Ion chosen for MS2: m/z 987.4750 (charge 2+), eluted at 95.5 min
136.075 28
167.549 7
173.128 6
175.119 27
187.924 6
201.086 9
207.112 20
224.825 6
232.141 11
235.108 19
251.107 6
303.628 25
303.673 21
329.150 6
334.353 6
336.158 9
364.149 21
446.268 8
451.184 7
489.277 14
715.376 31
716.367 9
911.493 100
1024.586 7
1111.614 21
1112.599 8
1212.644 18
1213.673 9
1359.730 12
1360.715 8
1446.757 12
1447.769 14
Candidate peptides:
* YAEYSFTSLPVPESNLR via the M+1 peak (0.45)
What each peak is:
136.075 28 imm. Y
167.549 7 unassigned
173.128 6 unassigned
175.119 27 y1
187.924 6 unassigned
201.086 9 int AE
207.112 20 a2
224.825 6 unassigned
232.141 11 unassigned
235.108 19 b2
251.107 6 unassigned
303.628 25 unassigned
303.673 21 unassigned
329.150 6 unassigned
334.353 6 unassigned
336.158 9 a3
364.149 21 b3
446.268 8 unassigned
451.184 7 int AEYS
489.277 14 y4
715.376 31 y6
716.367 9 unassigned
911.493 100 y8
1024.586 7 y9
1111.614 21 y10
1112.599 8 unassigned
1212.644 18 y11
1213.673 9 unassigned
1359.730 12 y12
1360.715 8 unassigned
1446.757 12 y13
1447.769 14 y13 isotope

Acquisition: The study's record names Caenorhabditis elegans and Homo sapiens. Digestion protease: trypsin. MS/MS on Q Exactive HF, fragmentation by HCD.